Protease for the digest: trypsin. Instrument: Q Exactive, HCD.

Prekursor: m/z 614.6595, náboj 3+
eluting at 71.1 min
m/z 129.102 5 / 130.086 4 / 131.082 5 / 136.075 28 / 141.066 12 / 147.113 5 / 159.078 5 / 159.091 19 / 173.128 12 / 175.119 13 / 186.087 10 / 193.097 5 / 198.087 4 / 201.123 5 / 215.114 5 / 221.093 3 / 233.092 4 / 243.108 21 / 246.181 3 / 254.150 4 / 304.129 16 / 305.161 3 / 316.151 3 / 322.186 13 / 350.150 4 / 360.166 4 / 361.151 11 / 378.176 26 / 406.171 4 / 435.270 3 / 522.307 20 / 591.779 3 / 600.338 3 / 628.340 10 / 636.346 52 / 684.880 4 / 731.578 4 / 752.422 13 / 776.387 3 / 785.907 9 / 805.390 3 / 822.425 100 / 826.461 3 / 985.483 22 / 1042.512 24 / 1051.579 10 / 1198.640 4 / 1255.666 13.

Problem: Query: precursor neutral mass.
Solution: The value is 1840.957 Da, the product of (m/z − 1.00728) and 3.

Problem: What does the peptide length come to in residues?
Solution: It has 16 residues.

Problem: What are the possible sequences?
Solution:
- ASLSDIGFGK(gg)LETYVK (very strong, 99%)

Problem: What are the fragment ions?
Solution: 129.10 [y(1)-H2O]; 130.09 [y(1)-NH3]; 131.08 [a(2)]; 136.08 [imm Y]; 141.07 [b(2)-H2O]; 147.11 [y(1)]; 159.08 [b(2)]; 246.18 [y(2)]; 254.15 [b(3)-H2O]; 316.15 [int LSD]; 628.34 [y(10)++]; 684.88 [y(11)++]; 752.42 [y(6)]; 785.91 [y(13)++]; 1051.58 [y(8)]; 1198.64 [y(9)]; 1255.67 [y(10)]
Probable co-eluting peptide: GGAGYWNSLFR, 2+, precursor 614.30. Ions: 175.12 [y(1)]; 186.09 [b(3)]; 243.11 [b(4)]; 322.19 [y(2)]; 406.17 [b(5)]; 435.27 [y(3)]; 522.31 [y(4)]; 636.35 [y(5)]; 822.43 [y(6)]; 985.48 [y(7)]; 1042.51 [y(8)]